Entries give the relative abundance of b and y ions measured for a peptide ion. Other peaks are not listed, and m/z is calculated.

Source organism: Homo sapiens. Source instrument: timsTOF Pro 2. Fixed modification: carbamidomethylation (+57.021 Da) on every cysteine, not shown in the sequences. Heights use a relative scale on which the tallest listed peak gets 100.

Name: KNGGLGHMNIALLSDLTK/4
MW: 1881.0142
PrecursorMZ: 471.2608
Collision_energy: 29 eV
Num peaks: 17
248.160 39 y2
361.245 73 y3
398.200 35 b8++
455.222 37 b9++
476.271 20 y4
511.764 48 b10++
527.294 23 b6
547.282 49 b11++
563.304 100 y5
603.824 35 b12++
660.366 45 b13++
664.353 40 b7
676.388 56 y6
678.371 20 y12++
789.472 54 y7
795.393 25 b8
909.436 47 b9

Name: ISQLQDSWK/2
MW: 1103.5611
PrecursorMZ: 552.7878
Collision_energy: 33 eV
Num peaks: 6
420.224 91 y3
535.251 100 y4
663.310 68 y5
776.394 97 y6
904.452 98 y7
991.484 83 y8

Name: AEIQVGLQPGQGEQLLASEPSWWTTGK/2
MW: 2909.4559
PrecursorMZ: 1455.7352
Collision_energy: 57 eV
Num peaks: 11
592.309 100 y5
598.320 58 b6
711.404 91 b7
778.388 58 y6
839.462 87 b8
962.473 59 y8
993.536 8 b10
1091.516 45 y9
1121.595 34 b11
1178.548 53 y10
1249.585 65 y11

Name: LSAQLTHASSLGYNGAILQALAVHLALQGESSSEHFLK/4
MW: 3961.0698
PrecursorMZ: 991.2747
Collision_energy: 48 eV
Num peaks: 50
400.219 20 b4
407.265 12 y3
513.303 15 b5
544.324 14 y4
583.812 34 b12++
614.351 9 b6
624.796 32 y11++
665.344 29 b13++
673.367 14 y5
681.338 11 y12++
722.365 20 b14++
750.876 100 b15++
751.410 8 b7
760.399 14 y6
773.399 16 y14++
786.394 55 b16++
822.447 16 b8
841.928 23 y15++
842.936 45 b17++
847.431 11 y7
891.463 18 y16++
899.478 15 b18++
909.479 28 b9
926.981 15 y17++
934.463 25 y8
963.508 17 b19++
983.523 53 y18++
996.511 11 b10
999.026 12 b20++
1019.042 47 y19++
1063.505 13 y9
1083.071 24 y20++
1109.595 23 b11
1120.527 8 y10
1139.613 22 y21++
1140.621 31 b23++
1166.616 18 b12
1196.155 34 y22++
1209.150 12 b24++
1231.674 9 y23++
1248.585 23 y11
1260.184 18 y24++
1317.206 16 y25++
1329.680 24 b13
1361.670 16 y12
1432.707 8 y13
1443.723 2 b14
1500.744 7 b15
1545.791 4 y14
1571.781 10 b16

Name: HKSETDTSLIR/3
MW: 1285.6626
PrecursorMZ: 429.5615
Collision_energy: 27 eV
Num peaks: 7
266.161 40 b2
401.287 36 y3
488.319 100 y4
589.367 30 y5
704.394 24 y6
799.358 21 b7
805.441 7 y7

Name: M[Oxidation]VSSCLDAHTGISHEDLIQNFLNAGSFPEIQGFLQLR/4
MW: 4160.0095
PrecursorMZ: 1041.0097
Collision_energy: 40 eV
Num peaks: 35
288.203 42 y2
334.143 55 b3
416.262 55 y3
487.793 61 y8++
529.346 30 y4
600.840 87 y10++
674.375 6 y11++
676.414 40 y5
717.891 52 y12++
733.436 100 y6
746.401 28 y13++
781.920 46 y14++
809.317 33 b7
861.494 69 y7
895.483 52 y16++
974.578 38 y8
991.951 85 b18++
1017.413 49 b9
1055.980 78 b19++
1103.621 39 y9
1113.002 56 b20++
1118.460 45 b10
1186.536 28 b21++
1200.674 48 y10
1243.078 85 b22++
1300.099 48 b23++
1335.618 41 b24++
1347.742 14 y11
1364.129 43 b25++
1407.645 45 b26++
1481.179 32 b27++
1491.795 23 y13
1493.775 30 y26++
1650.769 40 b30++
1676.875 31 y15

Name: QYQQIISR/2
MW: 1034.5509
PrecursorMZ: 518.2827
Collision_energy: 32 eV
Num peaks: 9
262.151 96 y2
375.235 63 y3
420.188 39 b3
488.319 43 y4
548.246 40 b4
616.378 66 y5
744.436 51 y6
861.446 32 b7
907.500 100 y7

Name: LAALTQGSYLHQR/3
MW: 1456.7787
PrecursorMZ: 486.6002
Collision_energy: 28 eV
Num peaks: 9
256.166 55 b3
440.236 25 y3
545.275 52 y9++
637.336 100 y11++
716.384 37 y5
803.416 48 y6
860.437 35 y7
988.496 30 y8
1089.544 19 y9

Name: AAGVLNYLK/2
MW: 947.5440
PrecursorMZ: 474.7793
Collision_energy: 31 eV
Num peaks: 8
260.197 25 y2
299.171 59 b4
423.260 79 y3
537.303 72 y4
650.387 91 y5
749.456 57 y6
806.477 100 y7
877.514 41 y8